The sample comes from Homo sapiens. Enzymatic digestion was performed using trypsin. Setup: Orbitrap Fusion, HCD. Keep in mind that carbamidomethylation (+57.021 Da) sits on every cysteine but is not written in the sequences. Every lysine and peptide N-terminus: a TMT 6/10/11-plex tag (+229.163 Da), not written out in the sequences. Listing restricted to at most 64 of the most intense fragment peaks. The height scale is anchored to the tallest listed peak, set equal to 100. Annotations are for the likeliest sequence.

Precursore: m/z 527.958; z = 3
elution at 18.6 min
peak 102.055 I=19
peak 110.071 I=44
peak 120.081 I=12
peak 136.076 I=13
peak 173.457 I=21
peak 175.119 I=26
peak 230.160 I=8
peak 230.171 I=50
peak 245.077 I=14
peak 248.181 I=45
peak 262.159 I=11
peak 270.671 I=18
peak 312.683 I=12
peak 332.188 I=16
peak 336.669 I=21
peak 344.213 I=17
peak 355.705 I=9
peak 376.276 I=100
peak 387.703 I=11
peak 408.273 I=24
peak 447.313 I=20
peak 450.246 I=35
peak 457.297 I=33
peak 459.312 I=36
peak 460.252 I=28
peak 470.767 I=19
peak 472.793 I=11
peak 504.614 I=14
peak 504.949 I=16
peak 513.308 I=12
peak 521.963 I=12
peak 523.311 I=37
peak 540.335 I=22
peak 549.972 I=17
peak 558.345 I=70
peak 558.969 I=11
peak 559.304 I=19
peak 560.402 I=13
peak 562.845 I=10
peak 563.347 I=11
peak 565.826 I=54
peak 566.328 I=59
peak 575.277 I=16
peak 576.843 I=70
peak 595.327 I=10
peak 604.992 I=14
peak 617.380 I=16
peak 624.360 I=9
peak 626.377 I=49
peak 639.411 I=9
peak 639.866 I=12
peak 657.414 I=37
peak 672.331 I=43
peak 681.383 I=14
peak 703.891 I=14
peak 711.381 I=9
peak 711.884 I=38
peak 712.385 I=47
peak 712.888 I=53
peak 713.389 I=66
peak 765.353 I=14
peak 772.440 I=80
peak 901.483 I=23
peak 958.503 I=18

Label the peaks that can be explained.
376.28 = y1 +K; 523.31 = y2 +M[+15.9949]; 262.16 = y2^2; 624.36 = y3 +T; 312.68 = y3^2; 681.38 = y4 +G; 344.21 = b1 +N; 457.30 = b2 +L; 558.35 = b3 +T; 657.41 = b4 +V; 772.44 = b5 +D; 901.48 = b6 +E; 958.50 = b7 +G; 459.31 = y2-CH4SO; 230.16 = y2-CH4SO^2; 617.38 = y4-CH4SO; 332.19 = y4-H2O^2; 540.34 = b3-H2O; 102.06 = Imm-E; 230.17 = intact tag

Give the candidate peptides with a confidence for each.
NLTVDEGTM[+15.9949]K (prob. 0.99)

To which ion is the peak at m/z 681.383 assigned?
Identity of m/z 681.383: y4 - the last 4 residues (GTMK), charge 1+.